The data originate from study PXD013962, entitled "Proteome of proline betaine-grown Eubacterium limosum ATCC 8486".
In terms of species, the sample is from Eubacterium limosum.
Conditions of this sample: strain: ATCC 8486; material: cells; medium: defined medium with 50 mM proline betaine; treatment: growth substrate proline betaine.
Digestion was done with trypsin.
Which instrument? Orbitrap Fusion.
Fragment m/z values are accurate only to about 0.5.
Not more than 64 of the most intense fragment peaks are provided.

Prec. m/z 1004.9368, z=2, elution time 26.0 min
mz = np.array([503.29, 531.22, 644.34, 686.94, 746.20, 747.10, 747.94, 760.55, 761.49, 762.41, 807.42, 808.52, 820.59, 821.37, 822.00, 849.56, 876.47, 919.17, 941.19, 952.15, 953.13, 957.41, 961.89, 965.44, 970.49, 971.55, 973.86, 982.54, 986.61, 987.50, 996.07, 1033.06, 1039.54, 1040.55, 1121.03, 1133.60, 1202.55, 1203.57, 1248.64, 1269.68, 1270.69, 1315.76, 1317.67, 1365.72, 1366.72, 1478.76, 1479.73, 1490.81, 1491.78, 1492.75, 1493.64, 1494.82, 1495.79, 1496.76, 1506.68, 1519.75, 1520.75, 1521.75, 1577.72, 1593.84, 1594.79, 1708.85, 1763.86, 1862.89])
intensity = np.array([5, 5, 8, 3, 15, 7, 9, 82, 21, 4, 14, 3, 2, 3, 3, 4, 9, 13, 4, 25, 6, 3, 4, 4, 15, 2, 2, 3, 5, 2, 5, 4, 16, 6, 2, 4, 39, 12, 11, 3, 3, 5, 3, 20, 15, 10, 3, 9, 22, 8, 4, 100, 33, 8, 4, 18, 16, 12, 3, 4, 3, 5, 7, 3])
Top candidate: GDKDDLYYYDEEAGEVK - 0.99
Formula: C88H125N19O35
Monoisotopic mass: 2007.8585 Da
Mass error: +0.2 ppm
Matched intensity: 37%
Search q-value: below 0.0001
Protein's organism: Eubacterium limosum
Observed mass: 2007.859 Da
Residues whose order the peaks leave open: G1-D2, G14-E15
Peak identities:
b5+ 531.22
b6+ 644.34
y7+ 761.49
y7+ isotope 762.41
b7+ 807.42
b7+ isotope 808.52
y8+ 876.47
y15++ 919.17
b8+ 970.49
b8+ isotope 971.55
precursor-H2O++ 996.07
y9+ 1039.54
y9+ isotope 1040.55
b9+ 1133.60
y10+ 1202.55
y10+ isotope 1203.57
b10+ 1248.64
y11+ 1365.72
y11+ isotope 1366.72
y12+ 1478.76
y12+ isotope 1479.73
b12+ 1506.68
b13+ 1577.72
y13+ 1593.84
y13+ isotope 1594.79
y14+ 1708.85
b15+ 1763.86
b16+ 1862.89